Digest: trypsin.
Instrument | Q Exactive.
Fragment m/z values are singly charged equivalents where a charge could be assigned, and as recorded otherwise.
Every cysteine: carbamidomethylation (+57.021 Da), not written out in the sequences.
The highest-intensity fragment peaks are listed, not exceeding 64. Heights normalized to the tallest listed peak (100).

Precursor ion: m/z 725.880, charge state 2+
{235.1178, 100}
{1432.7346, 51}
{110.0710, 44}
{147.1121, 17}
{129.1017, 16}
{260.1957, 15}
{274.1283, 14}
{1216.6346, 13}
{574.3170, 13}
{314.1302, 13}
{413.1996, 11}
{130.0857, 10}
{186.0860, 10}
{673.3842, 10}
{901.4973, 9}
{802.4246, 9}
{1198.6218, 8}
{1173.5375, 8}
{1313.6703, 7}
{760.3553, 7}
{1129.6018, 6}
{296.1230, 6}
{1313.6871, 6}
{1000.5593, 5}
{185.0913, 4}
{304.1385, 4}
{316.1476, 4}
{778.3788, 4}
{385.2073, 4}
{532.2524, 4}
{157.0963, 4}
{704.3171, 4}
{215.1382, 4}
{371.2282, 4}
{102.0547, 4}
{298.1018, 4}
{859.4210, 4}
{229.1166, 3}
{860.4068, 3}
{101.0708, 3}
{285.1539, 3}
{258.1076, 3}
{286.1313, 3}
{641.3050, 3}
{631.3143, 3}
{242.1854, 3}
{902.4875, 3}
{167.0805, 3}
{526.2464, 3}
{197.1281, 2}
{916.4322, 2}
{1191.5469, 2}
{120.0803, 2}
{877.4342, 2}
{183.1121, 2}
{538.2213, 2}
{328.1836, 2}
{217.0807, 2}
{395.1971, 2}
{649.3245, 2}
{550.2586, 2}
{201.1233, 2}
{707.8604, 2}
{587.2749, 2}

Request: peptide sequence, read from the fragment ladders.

The neutral mass of the precursor (m/z 725.880, 2+) is 1449.745 Da.

y series (read from the C-terminus; start 19.018, water plus a proton):
y1 147.1121: +128.0943 = K
y2 260.1957: +113.0836 = L/I
y? 574.3170: +314.1213 = a mass that would fit Q + W
y? 673.3842: +99.0672 = V
y? 802.4246: +129.0404 = E
y? 901.4973: +99.0727 = V
y? 1000.5593: +99.0620 = V
y? 1129.6018: +129.0425 = E
y? 1216.6346: +87.0328 = S
y? 1313.6871: +97.0525 = P
Remainder from the last y ion to MH+: 137.07 = H

Stepping through the b ions from the N-terminus, beginning from a proton (1.007):
b2 235.1178: +234.1105 = a mass that would fit A + Y, or F + S, or H + P
b? 550.2586: +315.1408 = a mass that would fit E + W
b? 649.3245: +99.0659 = V
b? 877.4342: +228.1097 = a mass that would fit D + L/I, or E + V, or M + P
b? 1191.5469: +314.1127 = an open gap
From the last b ion up to MH+ less water: 241.20 = a mass that would fit K + L/I

So far the sequence reads HPSEVVEV[314.1127]LK, with masses in place of the unread parts. Leu and Ile weigh the same, so both are written L.

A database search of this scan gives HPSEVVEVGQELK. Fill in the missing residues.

314.1127: GQE, 314.123 by calculation
The peptide's calculated mass is 1449.746 Da.

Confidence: 99%
Assignments:
Q immonium 101.07
E immonium 102.05
H immonium 110.07
y(1)-18 129.10
y(1)-17 130.09
y(1) 147.11
internal VG 157.10
internal PS-18 167.08
internal PS 185.09
internal GQ 186.09
internal EV-28 201.12
internal SE 217.08
internal EV 229.12
b(2) 235.12
y(2)-18 242.19
internal QE 258.11
y(2) 260.20
internal VGQ 285.15
internal PSE-18 296.12
b(3)-18 304.14
internal PSE 314.13
internal SEV 316.15
internal EVV 328.18
y(3)-18 371.23
internal VEVG 385.21
internal PSEV 413.20
b(5)-18 532.25
b(5) 550.26
y(5) 574.32
b(11)-18^2+ 587.27
b(6)-18 631.31
b(6) 649.32
y(6) 673.38
b(7)-18 760.36
y(7) 802.42
b(8)-18 859.42
b(8) 877.43
y(8) 901.50
y(9) 1000.56
y(10) 1129.60
b(11)-18 1173.54
b(11) 1191.55
y(11)-18 1198.62
y(11) 1216.63
y(12) 1313.69